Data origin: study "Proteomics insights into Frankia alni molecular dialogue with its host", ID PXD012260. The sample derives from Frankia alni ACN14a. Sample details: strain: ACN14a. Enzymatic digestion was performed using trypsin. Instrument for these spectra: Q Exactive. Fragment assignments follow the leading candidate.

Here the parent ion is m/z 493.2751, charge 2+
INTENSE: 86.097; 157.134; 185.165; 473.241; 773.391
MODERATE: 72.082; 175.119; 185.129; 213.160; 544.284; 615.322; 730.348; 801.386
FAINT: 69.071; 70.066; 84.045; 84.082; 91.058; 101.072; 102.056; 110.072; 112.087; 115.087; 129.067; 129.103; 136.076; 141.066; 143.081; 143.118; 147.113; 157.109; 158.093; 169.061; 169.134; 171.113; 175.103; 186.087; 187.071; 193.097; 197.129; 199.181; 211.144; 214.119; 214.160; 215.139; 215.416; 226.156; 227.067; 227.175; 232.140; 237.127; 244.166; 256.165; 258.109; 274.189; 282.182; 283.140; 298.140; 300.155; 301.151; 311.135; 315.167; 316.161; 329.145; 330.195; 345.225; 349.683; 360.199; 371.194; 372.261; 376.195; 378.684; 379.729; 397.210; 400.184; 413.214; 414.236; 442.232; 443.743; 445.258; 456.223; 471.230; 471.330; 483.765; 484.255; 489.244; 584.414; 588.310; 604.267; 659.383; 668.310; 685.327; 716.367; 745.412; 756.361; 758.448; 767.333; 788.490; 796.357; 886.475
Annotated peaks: y1 +R 175.119, y2 +V 274.189, y3 +A 345.225, y5 +DQ 588.310, y6 +Q 716.367, y7 +G 773.391, y8 +I 886.475, y8²⁺ 443.743, b2 +VI 213.160, y1-H2O 157.109, y1-NH3 158.093, y6-H2O²⁺ 349.683, y7-NH3 756.361, y7-NH3²⁺ 378.684, a2 185.165, int. IG-CO 143.118, int. IG 171.113, int. GQ 186.087, imm V 72.082, imm Q-NH3 84.045, imm L/I 86.097, imm Q 101.072, imm R-NH3 112.087
Proposed peptide: VIGQDQAVR [0.99]
PTMs: none
Molecular formula: C41H72N14O14
Monoisotopic mass: 984.5352 Da
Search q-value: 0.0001
Protein: Chaperone protein ClpB (clpB, Q0RBC0)
Residues: 576-584
Another precursor seems to contribute: ALADAAPGSGR [z=2] - b2 185.129, y2 232.140, b3 256.165, b4 371.194, y4 376.195, b5 442.232, y6 544.284, y7 615.322, y8 730.348, y9 801.386